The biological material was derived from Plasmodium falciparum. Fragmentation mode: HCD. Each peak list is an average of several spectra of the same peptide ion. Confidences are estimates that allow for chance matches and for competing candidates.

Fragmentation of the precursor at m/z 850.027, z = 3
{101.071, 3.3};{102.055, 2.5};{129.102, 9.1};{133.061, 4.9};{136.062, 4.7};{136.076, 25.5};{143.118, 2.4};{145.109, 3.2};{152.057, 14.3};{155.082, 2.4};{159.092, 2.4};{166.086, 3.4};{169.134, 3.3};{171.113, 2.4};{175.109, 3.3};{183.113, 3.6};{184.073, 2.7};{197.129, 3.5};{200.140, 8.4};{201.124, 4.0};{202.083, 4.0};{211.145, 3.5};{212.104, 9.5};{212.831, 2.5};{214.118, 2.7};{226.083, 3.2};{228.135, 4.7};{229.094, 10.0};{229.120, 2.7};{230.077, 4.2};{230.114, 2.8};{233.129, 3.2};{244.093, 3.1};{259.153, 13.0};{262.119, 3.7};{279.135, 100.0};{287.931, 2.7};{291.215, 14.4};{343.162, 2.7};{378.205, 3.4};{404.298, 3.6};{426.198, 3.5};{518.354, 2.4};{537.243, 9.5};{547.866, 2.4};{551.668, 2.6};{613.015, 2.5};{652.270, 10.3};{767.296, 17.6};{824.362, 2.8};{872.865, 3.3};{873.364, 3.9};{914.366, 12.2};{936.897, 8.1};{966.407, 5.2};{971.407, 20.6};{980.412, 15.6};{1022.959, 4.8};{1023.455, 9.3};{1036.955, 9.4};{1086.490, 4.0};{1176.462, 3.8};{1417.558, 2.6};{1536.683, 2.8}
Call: (+144.10)-NYDDDFFDLS(+79.97)DRDQSIVPY
Confidence: 90%
Also possible: (+144.10)-NYDDDFFDLSDRDQS(+79.97)IVPY 5%
Localization is not certain.
PTMs: an iTRAQ 4-plex tag on the N-terminus and phosphorylation on S10 | Explained intensity: 57% | Bond coverage: 8 of 18 | Residues whose order the peaks leave open: Y2-D3, F7-D8, L9-I16, P18-Y19
Ion assignments under the best match:
m/z 279.135: y2
m/z 136.076: immonium Y
m/z 767.296: b5
m/z 980.412: b15-98(2+)
m/z 259.153: b1
m/z 914.366: b6
m/z 652.270: b4
m/z 537.243: b3
m/z 1036.955: b16-98(2+)
m/z 936.897: b14-98(2+)
m/z 201.124: internal-SI
m/z 1086.490: b17-98(2+)
m/z 873.364: b13-98(2+) isotope
m/z 1176.462: b8
m/z 183.113: internal-SI-18
m/z 197.129: internal-VP
m/z 378.205: y3
m/z 169.134: internal-VP-28
m/z 101.071: immonium Q
m/z 872.865: b13-98(2+)
m/z 145.109: tag ion
m/z 244.093: internal-DQ
m/z 229.120: internal-DL